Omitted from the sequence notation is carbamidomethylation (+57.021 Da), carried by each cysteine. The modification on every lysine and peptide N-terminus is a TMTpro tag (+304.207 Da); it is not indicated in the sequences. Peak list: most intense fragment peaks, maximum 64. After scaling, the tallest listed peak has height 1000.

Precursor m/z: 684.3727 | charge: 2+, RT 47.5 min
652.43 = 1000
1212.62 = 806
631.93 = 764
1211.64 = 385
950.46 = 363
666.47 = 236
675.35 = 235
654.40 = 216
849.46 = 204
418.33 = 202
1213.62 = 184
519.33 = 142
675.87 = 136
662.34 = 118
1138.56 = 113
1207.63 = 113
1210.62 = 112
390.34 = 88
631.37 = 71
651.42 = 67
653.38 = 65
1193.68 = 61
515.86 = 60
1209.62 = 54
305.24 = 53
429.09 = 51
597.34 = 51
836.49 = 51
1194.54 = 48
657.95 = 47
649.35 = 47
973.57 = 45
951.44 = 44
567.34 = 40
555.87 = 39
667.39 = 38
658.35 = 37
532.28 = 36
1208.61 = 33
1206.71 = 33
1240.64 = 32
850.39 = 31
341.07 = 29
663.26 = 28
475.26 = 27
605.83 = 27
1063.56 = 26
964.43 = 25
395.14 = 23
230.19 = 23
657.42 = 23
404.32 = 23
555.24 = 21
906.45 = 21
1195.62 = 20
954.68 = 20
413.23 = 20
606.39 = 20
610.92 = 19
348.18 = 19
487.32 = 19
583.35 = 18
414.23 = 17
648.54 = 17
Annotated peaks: 395.14 = y3 | 532.28 = y4 | 849.46 = y7 | 950.46 = y8 | 418.33 = b1 | 519.33 = b2 | 836.49 = b5 | 973.57 = b6 | 1193.68 = b8 | 390.34 = a1 | 675.35 = prec-H2O++ | 850.39 = y7 isotope | 951.44 = y8 isotope | 1194.54 = b8 isotope
Rank 1: ITPGYHGYR
Match probability: 0.99
Close rivals: none
Calculated monoisotopic mass: 1366.7318 Da | Precursor mass error: -0.7 ppm | Cleavages seen: 5 of 8 | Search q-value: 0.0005 | Source protein: LysM domain-containing protein (KY5_7199c, A0A291QL12) | Precursor neutral mass: 1366.731 Da | Order not fixed by the main ion series: P3-Y5, G7-Y8

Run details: The sample was taken from Streptomyces formicae. Proteins were digested with trypsin. MS instrument: Orbitrap Eclipse | fragmentation: CID. Fragment masses are of low resolution, good to about 0.5 m/z.